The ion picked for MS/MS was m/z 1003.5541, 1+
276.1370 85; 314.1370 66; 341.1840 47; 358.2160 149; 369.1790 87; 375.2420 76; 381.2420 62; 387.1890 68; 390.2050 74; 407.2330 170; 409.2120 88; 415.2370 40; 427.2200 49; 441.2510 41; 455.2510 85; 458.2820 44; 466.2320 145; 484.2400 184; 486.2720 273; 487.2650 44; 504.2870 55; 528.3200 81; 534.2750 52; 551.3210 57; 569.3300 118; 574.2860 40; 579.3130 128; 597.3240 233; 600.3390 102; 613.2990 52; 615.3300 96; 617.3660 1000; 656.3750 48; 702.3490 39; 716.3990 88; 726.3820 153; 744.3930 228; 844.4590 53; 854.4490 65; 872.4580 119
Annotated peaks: 617.3660 y5+, 486.2720 internal PIFQ, 597.3240 b6+, 744.3930 b7+, 484.2400 b5+, 407.2330 y3+, 726.3820 b7-H2O+, 358.2160 internal PIF, 466.2320 b5-H2O+, 579.3130 b6-H2O+, 872.4580 b8+, 569.3300 a6+, 600.3390 y5-NH3+, 716.3990 a7+, 369.1790 b4-H2O+, 276.1370 internal FQ, 387.1890 b4+, 314.1370 internal SEP, 854.4490 b8-H2O+, 844.4590 a8+, 427.2200 internal LSEP
Top candidate: GLSEPIFQL
Probability: 50%
Competing matches: GVTEPLFQL (prob. 45%)
More than one peptide fits the precursor and some of the fragments.
Measured neutral mass: 1002.547 Da

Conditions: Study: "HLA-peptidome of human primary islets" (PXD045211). Sample species: Homo sapiens. Recorded for this sample: material: pancreatic islets; clinical group: non-diabetic donor; treatment: none (untreated); extract: HLA class I-bound peptides (W6/32 immunoprecipitation). There was no protease digestion in this experiment. Recorded on timsTOF SCP.